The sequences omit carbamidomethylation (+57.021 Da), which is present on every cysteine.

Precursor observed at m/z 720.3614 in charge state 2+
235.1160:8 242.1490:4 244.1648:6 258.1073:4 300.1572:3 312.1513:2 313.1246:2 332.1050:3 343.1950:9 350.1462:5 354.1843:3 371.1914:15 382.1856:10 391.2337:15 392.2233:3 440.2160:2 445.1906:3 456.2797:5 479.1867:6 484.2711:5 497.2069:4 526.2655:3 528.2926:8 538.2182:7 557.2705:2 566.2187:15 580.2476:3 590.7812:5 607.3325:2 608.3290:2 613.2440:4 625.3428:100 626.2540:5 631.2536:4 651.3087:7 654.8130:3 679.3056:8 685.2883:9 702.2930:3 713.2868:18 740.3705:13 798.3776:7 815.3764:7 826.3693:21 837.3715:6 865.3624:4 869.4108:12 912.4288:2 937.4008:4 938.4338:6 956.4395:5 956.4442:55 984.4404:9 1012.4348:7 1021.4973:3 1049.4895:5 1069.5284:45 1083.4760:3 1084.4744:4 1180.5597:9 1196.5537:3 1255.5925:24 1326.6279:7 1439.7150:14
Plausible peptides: {"LAGELSEDPHFPK": "99%"}
Modified residues: none; Chemical formula: C65H98N16O21; Calculated mass: 1438.7092 Da; Error: -0.7 ppm; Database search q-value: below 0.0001; Precursor neutral mass: 1438.708 Da; Residues whose order the peaks leave open: P12-K13
Annotation:
* 235.1160 = internal PH
* 242.1490 = b3
* 244.1648 = y2
* 258.1073 = internal AGE
* 300.1572 = internal GEL
* 332.1050 = internal SED
* 343.1950 = a4
* 350.1462 = internal DPH
* 371.1914 = b4
* 382.1856 = internal PHF
* 391.2337 = y3
* 445.1906 = internal LSED
* 456.2797 = a5
* 479.1867 = internal EDPH
* 484.2711 = b5
* 526.2655 = y9-H2O 2+
* 528.2926 = y4
* 590.7812 = y10-H2O 2+
* 625.3428 = y5
* 654.8130 = y12-H2O 2+
* 740.3705 = y6
* 815.3764 = b8
* 869.4108 = y7
* 912.4288 = b9
* 938.4338 = y8-H2O
* 956.4442 = y8
* 1021.4973 = a10
* 1049.4895 = b10
* 1069.5284 = y9
* 1180.5597 = y10-H2O
* 1196.5537 = b11
* 1255.5925 = y11
* 1326.6279 = y12
* 1439.7150 = parent

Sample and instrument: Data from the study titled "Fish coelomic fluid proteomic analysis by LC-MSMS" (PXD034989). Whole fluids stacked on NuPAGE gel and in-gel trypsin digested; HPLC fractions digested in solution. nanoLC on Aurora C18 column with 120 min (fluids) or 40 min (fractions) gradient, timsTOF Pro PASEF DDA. Proteolytic enzyme: trypsin. What were the spectra measured on? timsTOF Pro.